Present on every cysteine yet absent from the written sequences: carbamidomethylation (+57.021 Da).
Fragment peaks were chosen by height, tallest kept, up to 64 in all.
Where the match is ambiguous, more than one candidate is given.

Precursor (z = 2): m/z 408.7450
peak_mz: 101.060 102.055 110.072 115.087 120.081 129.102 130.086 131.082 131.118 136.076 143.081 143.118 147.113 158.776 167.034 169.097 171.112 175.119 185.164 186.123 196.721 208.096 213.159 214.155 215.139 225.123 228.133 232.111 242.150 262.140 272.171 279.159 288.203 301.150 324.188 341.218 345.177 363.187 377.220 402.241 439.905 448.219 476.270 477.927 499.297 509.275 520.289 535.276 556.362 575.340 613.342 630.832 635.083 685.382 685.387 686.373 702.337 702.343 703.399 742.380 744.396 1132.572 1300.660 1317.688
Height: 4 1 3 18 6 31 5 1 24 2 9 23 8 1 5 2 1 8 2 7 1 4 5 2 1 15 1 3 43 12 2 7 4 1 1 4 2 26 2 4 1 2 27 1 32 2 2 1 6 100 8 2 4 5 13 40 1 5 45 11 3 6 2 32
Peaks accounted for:
y1-H2O 129.102
y1-NH3 130.086
y1 147.113
internal VL-CO 185.164
internal VL 213.159
a2 214.155
internal LT 215.139
b2-NH3 225.123
internal QV 228.133
b2 242.150
y2 262.140
b3-NH3 324.188
b3 341.218
y3-H2O 345.177
y3 363.187
y4 476.270
y5 575.340
y6-H2O 685.387
y6-NH3 686.373
y6 703.399
Peptide: IQVLTDK, good, 95%
Monoisotopic mass: 815.4753 Da
Precursor neutral mass: 815.475 Da

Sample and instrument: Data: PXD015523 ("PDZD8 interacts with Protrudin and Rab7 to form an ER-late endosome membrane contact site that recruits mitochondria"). The sample was sourced from Homo sapiens. Sample conditions: strain: HCT116; material: cells; treatment: DSP crosslinking; extract: immunoprecipitation, on-bead tryptic digest. enzyme=trypsin. The data come from Q Exactive Plus. Fragments with a clear isotope pattern were recalculated as singly charged ions.